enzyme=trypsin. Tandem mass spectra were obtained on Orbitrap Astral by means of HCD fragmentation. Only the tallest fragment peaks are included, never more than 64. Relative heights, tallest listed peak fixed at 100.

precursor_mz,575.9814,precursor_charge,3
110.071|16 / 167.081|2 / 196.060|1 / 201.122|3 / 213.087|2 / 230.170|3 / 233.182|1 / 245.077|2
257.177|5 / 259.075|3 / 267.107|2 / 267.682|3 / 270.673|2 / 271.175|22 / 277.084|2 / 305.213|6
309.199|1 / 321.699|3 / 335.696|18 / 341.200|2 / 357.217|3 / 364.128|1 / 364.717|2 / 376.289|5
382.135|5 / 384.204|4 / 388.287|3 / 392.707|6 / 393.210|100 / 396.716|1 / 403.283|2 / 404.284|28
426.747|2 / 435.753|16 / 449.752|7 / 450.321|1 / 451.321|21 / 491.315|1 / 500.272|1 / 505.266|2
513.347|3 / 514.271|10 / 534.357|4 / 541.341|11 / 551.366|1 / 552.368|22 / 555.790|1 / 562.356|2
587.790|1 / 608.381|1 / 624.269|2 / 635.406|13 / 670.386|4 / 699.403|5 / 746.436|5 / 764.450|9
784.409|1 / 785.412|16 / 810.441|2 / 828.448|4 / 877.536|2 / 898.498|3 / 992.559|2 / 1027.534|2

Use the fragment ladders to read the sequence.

The precursor m/z of 575.9814 at charge 3+ translates to a neutral mass of 1724.922 Da.

y-ion ladder, read starting at the C-terminus, from H2O plus a proton (19.018):
y1 451.321: +432.303 = K(+304.21)
y2 552.368: +101.047 = T
y3 699.403: +147.035 = M(+15.99)
y4 828.448: +129.045 = E
What is left from the last y ion to MH+: 897.48 = a stretch that the mass alone does not identify

With a proton (1.007) as the starting point, the b ladder from the N-terminus reads:
b1 404.284: +403.277 = V with the terminal +304.21
b2 541.341: +137.057 = H
b3 670.386: +129.045 = E
b4 785.412: +115.026 = D
b5 898.498: +113.086 = L/I
b6 1027.534: +129.036 = E
Subtract the last b ion from the whole peptide (MH+, less water): 680.39 = a stretch that the mass alone does not identify

With a calculated mass of 1724.926 Da, [TMTpro]-VHEDIEM[Oxidation]TK[TMTpro] is the matched peptide. The mass differences alone cannot distinguish L from I.

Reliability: 99%
Annotated peaks: 110.071 = immonium H | 245.077 = internal ED | 259.075 = internal EM[Oxidation]-H2O | 267.107 = internal HE | 267.682 = y2-H2O²⁺ | 271.175 = b2²⁺ | 277.084 = internal EM[Oxidation] | 305.213 = intact tag | 335.696 = b3²⁺ | 341.200 = y3-H2O²⁺ | 364.128 = internal HED-H2O | 376.289 = a1 | 382.135 = internal HED | 384.204 = b4-H2O²⁺ | 393.210 = b4²⁺ | 404.284 = b1 | 449.752 = b5²⁺ | 451.321 = y1 | 505.266 = b6-H2O²⁺ | 513.347 = a2 | 514.271 = b6²⁺ | 534.357 = y2-H2O | 541.341 = b2 | 552.368 = y2 | 587.790 = b7²⁺ | 635.406 = y3-CH4SO | 670.386 = b3 | 699.403 = y3 | 764.450 = y4-CH4SO | 785.412 = b4 | 810.441 = y4-H2O | 828.448 = y4 | 877.536 = y5-CH4SO | 898.498 = b5 | 992.559 = y6-CH4SO | 1027.534 = b6